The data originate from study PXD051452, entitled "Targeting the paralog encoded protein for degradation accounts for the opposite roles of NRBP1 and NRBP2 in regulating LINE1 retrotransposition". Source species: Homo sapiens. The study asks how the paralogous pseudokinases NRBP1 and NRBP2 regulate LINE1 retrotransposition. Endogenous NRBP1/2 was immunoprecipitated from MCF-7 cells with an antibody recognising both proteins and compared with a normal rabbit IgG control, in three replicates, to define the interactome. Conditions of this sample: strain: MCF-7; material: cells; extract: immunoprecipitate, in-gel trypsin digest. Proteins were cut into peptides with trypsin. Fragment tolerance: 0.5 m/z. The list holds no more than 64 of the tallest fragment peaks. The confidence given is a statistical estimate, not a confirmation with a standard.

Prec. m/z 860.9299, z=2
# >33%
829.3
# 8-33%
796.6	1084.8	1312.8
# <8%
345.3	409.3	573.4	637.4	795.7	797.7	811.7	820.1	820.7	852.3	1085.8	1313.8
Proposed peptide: (ac)-RTVQSLEIDLDSM(ox)R (less likely)
Identified fragments: 409.3 y3, 637.4 y5, 852.3 precursor-H2O++, 1084.8 b9, 1085.8 b9 M+1, 1312.8 b11, 1313.8 b11 M+1